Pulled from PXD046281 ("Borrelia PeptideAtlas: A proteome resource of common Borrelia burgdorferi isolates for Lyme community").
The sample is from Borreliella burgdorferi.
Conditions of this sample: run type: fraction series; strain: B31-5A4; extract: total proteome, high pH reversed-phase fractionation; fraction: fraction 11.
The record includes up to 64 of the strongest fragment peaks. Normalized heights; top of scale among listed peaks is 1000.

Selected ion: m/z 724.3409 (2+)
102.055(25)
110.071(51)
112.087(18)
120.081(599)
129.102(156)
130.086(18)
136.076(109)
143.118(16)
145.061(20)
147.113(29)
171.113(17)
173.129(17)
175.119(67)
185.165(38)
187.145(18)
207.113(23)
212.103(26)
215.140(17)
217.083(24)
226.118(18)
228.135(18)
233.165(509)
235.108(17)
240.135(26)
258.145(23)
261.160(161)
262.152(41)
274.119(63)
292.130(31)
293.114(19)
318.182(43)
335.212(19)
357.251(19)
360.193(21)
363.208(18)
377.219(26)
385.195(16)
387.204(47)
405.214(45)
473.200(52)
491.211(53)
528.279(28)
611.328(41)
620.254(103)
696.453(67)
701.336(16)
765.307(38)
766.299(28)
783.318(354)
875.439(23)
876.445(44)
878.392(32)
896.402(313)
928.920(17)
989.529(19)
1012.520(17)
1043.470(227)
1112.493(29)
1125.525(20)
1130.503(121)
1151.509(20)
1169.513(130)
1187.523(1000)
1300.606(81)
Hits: no peptide assigned
Neutral mass: 1446.667 Da